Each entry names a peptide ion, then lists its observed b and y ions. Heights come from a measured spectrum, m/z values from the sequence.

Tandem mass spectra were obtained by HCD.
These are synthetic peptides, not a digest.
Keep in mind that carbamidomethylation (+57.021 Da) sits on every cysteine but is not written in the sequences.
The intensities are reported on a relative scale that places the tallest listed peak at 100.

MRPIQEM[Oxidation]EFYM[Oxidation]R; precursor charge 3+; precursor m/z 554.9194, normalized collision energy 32
> 175.1190 (29.59) y1
> 243.1125 (4.08) y3²⁺
> 249.6465 (3.06) b4²⁺
> 288.1489 (60.21) b2
> 313.6758 (31.64) b5²⁺
> 316.6467 (6.12) y4²⁺
> 322.1544 (24.49) y2
> 378.1971 (24.49) b6²⁺
> 385.2016 (4.08) b3
> 451.7148 (11.22) b7²⁺
> 454.6857 (6.12) y6²⁺
> 485.2177 (87.74) y3
> 498.2857 (100.00) b4
> 516.2361 (6.12) b8²⁺
> 589.7703 (3.06) b9²⁺
> 626.3443 (82.67) b5
> 632.2861 (74.51) y4
> 688.3047 (5.10) y10²⁺
> 755.3868 (72.46) b6
> 761.3287 (61.23) y5
> 766.3552 (4.08) y11²⁺
> 902.4222 (14.28) b7
> 908.3641 (11.22) y6
> 1031.4648 (11.22) b8
> 1037.4067 (9.19) y7
> 1178.5333 (2.04) b9

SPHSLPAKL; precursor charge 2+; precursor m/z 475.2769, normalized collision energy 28
> 132.1019 (6.00) y1
> 185.0921 (5.00) b2
> 260.1969 (11.00) y2
> 310.1635 (1.00) b6²⁺
> 322.1510 (7.00) b3
> 331.2340 (2.00) y3
> 383.2345 (100.00) y7²⁺
> 409.1830 (4.00) b4
> 409.7296 (11.00) b8²⁺
> 428.2867 (13.00) y4
> 431.7609 (8.00) y8²⁺
> 522.2671 (11.00) b5
> 541.3708 (4.00) y5
> 619.3198 (2.00) b6
> 628.4028 (10.00) y6
> 690.3569 (18.01) b7
> 765.4617 (8.00) y7
> 818.4519 (2.00) b8

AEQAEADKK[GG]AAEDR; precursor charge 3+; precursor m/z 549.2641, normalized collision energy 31
> 175.1190 (10.00) y1
> 201.0870 (38.99) b2
> 290.1459 (10.00) y2
> 329.1456 (15.00) b3
> 400.1827 (7.00) b4
> 402.2039 (4.00) y6²⁺
> 419.1885 (6.00) y3
> 466.2514 (11.00) y7²⁺
> 490.2256 (17.00) y4
> 523.7649 (12.00) y8²⁺
> 543.2647 (5.00) b9²⁺
> 559.2834 (33.01) y9²⁺
> 561.2627 (22.00) y5
> 623.8047 (50.00) y10²⁺
> 659.3233 (100.00) y11²⁺
> 723.3526 (73.00) y12²⁺
> 787.8739 (7.00) y13²⁺
> 803.4006 (10.00) y6
> 931.4955 (4.00) y7
> 1046.5225 (3.00) y8
> 1117.5596 (2.00) y9
> 1246.6022 (2.00) y10

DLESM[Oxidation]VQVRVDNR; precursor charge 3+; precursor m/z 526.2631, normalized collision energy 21
> 229.1183 (26.00) b2
> 289.1619 (4.00) y2
> 330.1828 (2.00) y5²⁺
> 358.1609 (6.00) b3
> 379.7170 (2.00) y6²⁺
> 443.7463 (6.00) y7²⁺
> 445.1929 (1.00) b4
> 493.2805 (7.00) y8²⁺
> 566.7982 (7.00) y9²⁺
> 610.3142 (58.01) y10²⁺
> 674.8355 (100.00) y11²⁺

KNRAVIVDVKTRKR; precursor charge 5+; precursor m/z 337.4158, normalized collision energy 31
> 175.1190 (18.01) y1
> 263.1802 (25.00) y6³⁺
> 280.6850 (31.01) y4²⁺
> 285.1795 (7.00) b5²⁺
> 303.2139 (3.00) y2
> 341.7216 (7.00) b6²⁺
> 344.7325 (100.00) y5²⁺
> 391.2558 (1.00) b7²⁺
> 394.2667 (21.00) y6²⁺
> 399.2463 (1.00) b3
> 448.7693 (3.00) b8²⁺
> 451.7802 (22.00) y7²⁺
> 470.2834 (2.00) b4
> 501.3144 (13.00) y8²⁺
> 557.8564 (3.00) y9²⁺
> 560.3627 (1.00) y4
> 569.3518 (7.00) b5
> 682.4359 (3.00) b6

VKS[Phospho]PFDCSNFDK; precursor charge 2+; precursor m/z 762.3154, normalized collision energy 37
> 147.1128 (43.99) y1
> 228.1707 (100.00) b2
> 262.1397 (33.01) y2
> 395.1690 (7.00) b3
> 409.2082 (29.00) y3
> 523.2511 (24.00) y4
> 565.2346 (13.00) y9²⁺
> 610.2831 (31.01) y5
> 770.3138 (50.00) y6
> 885.3407 (60.01) y7
> 1032.4092 (30.00) y8
> 1129.4619 (89.99) y9

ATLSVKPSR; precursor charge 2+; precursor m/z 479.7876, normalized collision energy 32
> 173.0921 (31.01) b2
> 175.1190 (8.00) y1
> 244.1530 (5.00) y4²⁺
> 262.1510 (2.00) y2
> 286.1761 (4.00) b3
> 293.6872 (5.00) y5²⁺
> 337.2032 (50.00) y6²⁺
> 359.2037 (62.99) y3
> 373.2082 (11.00) b4
> 393.7452 (74.02) y7²⁺
> 444.2691 (38.99) y8²⁺
> 472.2766 (1.00) b5
> 487.2987 (62.01) y4
> 586.3671 (41.99) y5
> 673.3992 (100.00) y6
> 786.4832 (38.99) y7
> 887.5309 (2.00) y8

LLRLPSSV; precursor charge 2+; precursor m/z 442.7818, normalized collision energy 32
> 118.0863 (99.02) y1
> 205.1183 (100.00) y2
> 227.1754 (10.00) b2
> 248.6839 (6.00) b4²⁺
> 297.2103 (21.00) b5²⁺
> 340.7263 (7.00) b6²⁺
> 383.2765 (87.01) b3
> 389.2031 (15.00) y4
> 496.3606 (70.02) b4
> 502.2871 (6.00) y5
> 593.4133 (5.00) b5
> 658.3882 (85.01) y6
> 680.4454 (93.02) b6
> 767.4774 (87.01) b7
> 771.4723 (74.02) y7

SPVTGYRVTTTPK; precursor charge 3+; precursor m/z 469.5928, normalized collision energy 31
> 147.1128 (4.00) y1
> 185.0921 (24.00) b2
> 244.1656 (34.01) y2
> 284.1605 (5.00) b3
> 345.2133 (2.00) y3
> 385.2082 (3.00) b4
> 481.2587 (2.00) b9²⁺
> 483.2744 (4.00) y8²⁺
> 511.7851 (21.00) y9²⁺
> 531.7825 (1.00) b10²⁺
> 547.3086 (3.00) y5
> 562.3090 (100.00) y10²⁺
> 611.8431 (77.00) y11²⁺
> 646.3770 (1.00) y6
> 660.3695 (12.00) y12²⁺
> 961.5101 (2.00) b9
> 1022.5629 (2.00) y9

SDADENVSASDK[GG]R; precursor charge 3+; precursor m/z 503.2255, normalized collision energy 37
> 175.1190 (12.00) y1
> 203.0663 (38.99) b2
> 274.1034 (8.00) b3
> 310.1616 (2.00) y4²⁺
> 345.6801 (1.00) y5²⁺
> 389.1303 (10.00) b4
> 389.1961 (2.00) y6²⁺
> 417.2568 (83.01) y2
> 518.1729 (7.00) b5
> 532.2838 (12.00) y3
> 619.3158 (46.00) y4
> 632.2158 (8.00) b6
> 690.3529 (50.98) y5
> 731.2842 (3.00) b7
> 777.3849 (100.00) y6
> 876.4534 (11.00) y7
> 990.4963 (6.00) y8

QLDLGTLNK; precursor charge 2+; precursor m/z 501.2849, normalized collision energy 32
> 147.1128 (16.00) y1
> 242.1499 (7.00) b2
> 261.1557 (40.99) y2
> 323.2001 (2.00) y6²⁺
> 357.1768 (3.00) b3
> 374.2398 (18.01) y3
> 475.2875 (15.00) y4
> 532.3090 (100.00) y5
> 645.3930 (30.00) y6
> 760.4199 (60.99) y7
> 855.4570 (2.00) b8
> 873.5040 (9.00) y8

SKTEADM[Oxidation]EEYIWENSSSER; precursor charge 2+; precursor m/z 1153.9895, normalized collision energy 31
> 175.1190 (11.46) y1
> 216.1343 (16.66) b2
> 317.1819 (10.42) b3
> 391.1936 (4.17) y3
> 446.2245 (12.50) b4
> 478.2256 (10.42) y4
> 517.2617 (13.54) b5
> 565.2576 (13.54) y5
> 632.2886 (23.96) b6
> 679.3005 (33.33) y6
> 808.3431 (35.42) y7
> 908.3666 (4.17) b8
> 994.4225 (100.00) y8
> 1037.4092 (6.25) b9
> 1107.5065 (28.12) y9
> 1200.4725 (10.42) b10
> 1270.5698 (20.84) y10
> 1313.5565 (15.62) b11
> 1399.6124 (10.42) y11
> 1528.6550 (3.12) y12

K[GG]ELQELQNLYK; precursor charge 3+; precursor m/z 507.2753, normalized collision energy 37
> 147.1128 (60.01) y1
> 307.1689 (3.00) b4²⁺
> 310.1761 (100.00) y2
> 371.6901 (3.00) b5²⁺
> 372.1878 (93.02) b2
> 423.2602 (35.01) y3
> 485.2718 (91.99) b3
> 537.3031 (72.02) y4
> 613.3304 (42.99) b4
> 665.3617 (85.99) y5
> 742.3730 (70.02) b5
> 778.4457 (42.99) y6
> 855.4570 (10.00) b6
> 907.4883 (33.01) y7
> 983.5156 (4.00) b7
> 1035.5470 (3.00) y8